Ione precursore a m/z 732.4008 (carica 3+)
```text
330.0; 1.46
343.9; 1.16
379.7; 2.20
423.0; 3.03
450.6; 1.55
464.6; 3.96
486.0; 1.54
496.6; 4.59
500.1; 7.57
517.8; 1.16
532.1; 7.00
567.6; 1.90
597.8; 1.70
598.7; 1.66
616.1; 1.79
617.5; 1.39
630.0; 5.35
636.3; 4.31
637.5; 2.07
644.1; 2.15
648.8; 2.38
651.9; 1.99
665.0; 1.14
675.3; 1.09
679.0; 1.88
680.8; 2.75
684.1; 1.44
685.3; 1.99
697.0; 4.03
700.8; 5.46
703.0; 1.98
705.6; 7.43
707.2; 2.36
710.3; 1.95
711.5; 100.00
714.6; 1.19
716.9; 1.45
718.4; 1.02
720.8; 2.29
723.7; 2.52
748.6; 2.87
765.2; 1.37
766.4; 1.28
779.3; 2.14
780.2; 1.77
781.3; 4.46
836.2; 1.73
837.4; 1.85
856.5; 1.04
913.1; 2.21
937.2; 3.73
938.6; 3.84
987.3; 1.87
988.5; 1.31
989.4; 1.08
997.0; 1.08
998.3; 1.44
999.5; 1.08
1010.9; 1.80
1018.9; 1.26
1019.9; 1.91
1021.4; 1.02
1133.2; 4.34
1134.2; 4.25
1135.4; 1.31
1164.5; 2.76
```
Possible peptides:
  [TMT6plex]-K[TMT6plex]VASM[Oxidation]APVTAEGFQER - 0.99
Modifications: a TMT 6/10/11-plex tag on the N-terminus, a TMT 6/10/11-plex tag on K1 and oxidation on M5
Chemical formula: C90[13C]8H161N23[15N]2O29S
Precursor error: -0.7 ppm
Intensity explained: 46%
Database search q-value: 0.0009
Protein: Cytoplasmic 60S subunit biogenesis factor ZNF622 (ZNF622, Q969S3)
Taxon: Homo sapiens
Order taken from the database: K1-A6, P7-V8, T9-E11, G12-R16
Identified fragments:
| m/z | ion |
|---|---|
| 630.0 | b8^2 |
| 636.3 | y5 |
| 637.5 | y5 isotope |
| 711.5 | y13-NH3^2 |
| 937.2 | y8 |
| 1133.2 | y10 |

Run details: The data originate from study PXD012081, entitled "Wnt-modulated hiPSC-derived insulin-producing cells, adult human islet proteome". Material from Homo sapiens was analysed. Sample details: run type: fraction series; material: hiPSC-derived pancreatic endocrine cells and adult pancreatic islets (mixed in TMT pool); extract: basic pH reversed-phase peptide fraction. Peptides were produced with trypsin as the protease. How were the spectra acquired? On Orbitrap Fusion, using CID. Fragment masses are of low resolution, good to about 0.5 m/z.